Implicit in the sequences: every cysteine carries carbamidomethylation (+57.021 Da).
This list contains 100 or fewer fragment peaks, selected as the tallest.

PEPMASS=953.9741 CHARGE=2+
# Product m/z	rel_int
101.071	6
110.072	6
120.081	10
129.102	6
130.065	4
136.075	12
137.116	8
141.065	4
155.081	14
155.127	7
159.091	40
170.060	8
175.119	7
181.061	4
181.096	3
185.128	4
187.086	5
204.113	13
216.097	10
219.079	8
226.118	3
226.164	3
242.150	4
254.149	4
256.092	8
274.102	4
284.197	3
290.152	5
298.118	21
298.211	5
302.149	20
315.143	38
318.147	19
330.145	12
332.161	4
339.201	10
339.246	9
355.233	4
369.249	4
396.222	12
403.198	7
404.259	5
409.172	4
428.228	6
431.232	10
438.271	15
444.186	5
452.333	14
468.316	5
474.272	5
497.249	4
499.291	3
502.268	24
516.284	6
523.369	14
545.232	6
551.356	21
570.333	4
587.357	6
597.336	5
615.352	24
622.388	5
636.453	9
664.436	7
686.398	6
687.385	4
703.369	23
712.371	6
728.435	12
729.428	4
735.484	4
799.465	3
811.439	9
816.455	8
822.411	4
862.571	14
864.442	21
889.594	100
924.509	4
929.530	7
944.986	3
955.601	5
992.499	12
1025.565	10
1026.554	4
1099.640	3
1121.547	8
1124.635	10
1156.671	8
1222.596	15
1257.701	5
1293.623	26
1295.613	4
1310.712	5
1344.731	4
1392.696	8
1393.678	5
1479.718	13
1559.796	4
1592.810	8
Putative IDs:
1. GTDYCSVVTIVDQTNVK[+8.0142], 80%
2. something unlisted, 20%
Precursor neutral mass: 1905.934 Da
Labelled peaks: immonium Q 101.071, immonium Y 136.075, y1-H2O 137.116, b2-H2O 141.065, y1 155.127, b3-H2O 256.092, b3 274.102, y5 597.336, y6 712.371, y7 811.439, y8 924.509, y9 1025.565, y10 1124.635

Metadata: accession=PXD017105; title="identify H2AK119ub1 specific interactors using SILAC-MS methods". In terms of species, the sample is from Homo sapiens. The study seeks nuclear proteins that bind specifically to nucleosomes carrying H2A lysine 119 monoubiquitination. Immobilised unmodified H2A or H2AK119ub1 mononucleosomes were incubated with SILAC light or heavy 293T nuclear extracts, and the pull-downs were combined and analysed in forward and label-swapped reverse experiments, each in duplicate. Experimental condition: strain: HEK293T; material: nuclear extract pull-down; extract: mononucleosome pull-down, in-gel digest; bait: H2AK119ub1 mononucleosome and unmodified H2A mononucleosome mixed. Digestion was done with trypsin. Acquisition details: instrument Q Exactive, fragmentation HCD.